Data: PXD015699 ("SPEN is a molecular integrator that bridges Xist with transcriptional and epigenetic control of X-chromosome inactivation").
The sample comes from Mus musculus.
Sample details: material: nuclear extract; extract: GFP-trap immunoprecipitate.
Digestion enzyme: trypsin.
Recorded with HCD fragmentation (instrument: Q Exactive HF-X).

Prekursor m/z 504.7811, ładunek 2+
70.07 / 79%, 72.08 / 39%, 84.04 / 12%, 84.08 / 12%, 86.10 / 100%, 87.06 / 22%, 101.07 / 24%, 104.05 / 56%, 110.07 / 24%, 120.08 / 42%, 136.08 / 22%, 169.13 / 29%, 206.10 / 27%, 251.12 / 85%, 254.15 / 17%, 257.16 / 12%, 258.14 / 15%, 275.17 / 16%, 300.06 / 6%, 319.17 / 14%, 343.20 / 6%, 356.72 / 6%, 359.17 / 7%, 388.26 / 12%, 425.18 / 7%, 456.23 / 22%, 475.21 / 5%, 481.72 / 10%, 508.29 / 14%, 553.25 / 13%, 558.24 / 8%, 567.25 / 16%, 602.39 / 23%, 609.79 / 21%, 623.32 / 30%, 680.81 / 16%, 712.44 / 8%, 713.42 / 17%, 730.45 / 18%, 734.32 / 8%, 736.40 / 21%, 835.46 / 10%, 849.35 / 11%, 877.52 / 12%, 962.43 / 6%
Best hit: MFQTLIQK, probability 0.99
Modified residues: none | Molecular formula: C46H77N11O12S | Cleavages seen: 5 of 7 | Neutral mass: 1007.548 Da | Order not fixed by the main ion series: T4-L5, Q7-K8
Fragment annotation: 84.04 -> imm. Q-NH3; 84.08 -> imm. K-NH3; 86.10 -> imm. L/I; 101.07 -> imm. Q; 104.05 -> imm. M; 120.08 -> imm. F; 251.12 -> a2; 257.16 -> y2-H2O; 258.14 -> y2-NH3; 275.17 -> y2; 343.20 -> int. QTL; 356.72 -> y6-H2O++; 388.26 -> y3; 602.39 -> y5; 712.44 -> y6-H2O; 713.42 -> y6-NH3; 730.45 -> y6; 877.52 -> y7
Likely co-fragmented peptide: RDSFDDRGPSLNPVLDYDHGSR, 5+, precursor 504.44. Ions: 319.17 -> y3; 359.17 -> b3; 734.32 -> y6; 849.35 -> y7; 962.43 -> y8